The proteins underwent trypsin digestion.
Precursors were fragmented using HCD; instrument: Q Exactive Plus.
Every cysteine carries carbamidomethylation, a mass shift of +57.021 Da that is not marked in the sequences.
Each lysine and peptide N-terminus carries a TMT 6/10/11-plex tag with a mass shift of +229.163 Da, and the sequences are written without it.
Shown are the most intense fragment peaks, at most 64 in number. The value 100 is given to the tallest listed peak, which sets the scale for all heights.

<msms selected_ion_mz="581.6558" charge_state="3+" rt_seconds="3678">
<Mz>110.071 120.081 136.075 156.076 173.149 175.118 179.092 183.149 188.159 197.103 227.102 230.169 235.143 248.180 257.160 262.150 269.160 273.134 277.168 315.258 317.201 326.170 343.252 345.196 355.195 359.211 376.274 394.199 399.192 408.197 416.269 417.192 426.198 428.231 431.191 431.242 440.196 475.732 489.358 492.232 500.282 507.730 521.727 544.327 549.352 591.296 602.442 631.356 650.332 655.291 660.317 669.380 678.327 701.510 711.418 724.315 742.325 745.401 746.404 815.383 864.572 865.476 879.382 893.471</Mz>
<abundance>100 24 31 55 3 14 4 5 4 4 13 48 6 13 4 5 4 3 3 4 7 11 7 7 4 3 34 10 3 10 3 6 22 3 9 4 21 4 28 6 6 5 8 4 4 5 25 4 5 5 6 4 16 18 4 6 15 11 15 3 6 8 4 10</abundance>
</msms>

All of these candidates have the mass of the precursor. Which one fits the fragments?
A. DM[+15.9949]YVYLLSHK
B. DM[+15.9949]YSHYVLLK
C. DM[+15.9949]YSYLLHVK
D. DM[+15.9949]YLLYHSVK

B, peptide DM[+15.9949]YSHYVLLK. Match counts for b and y ions: 4 for A, 12 for B, 5 for C and 5 for D.

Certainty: 0.99
Matched peaks:
376.274	y1+
489.358	y2+
602.442	y3+
701.510	y4+
864.572	y5+
345.196	b1+
492.232	b2+
655.291	b3+
742.325	b4+
879.382	b5+
440.196	b5++
521.727	b6++
428.231	b2-CH4SO+
591.296	b3-CH4SO+
678.327	b4-CH4SO+
724.315	b4-H2O+
815.383	b5-CH4SO+
431.191	b5-H2O++
317.201	a1+
110.071	immonium H
136.075	immonium Y
230.169	whole tag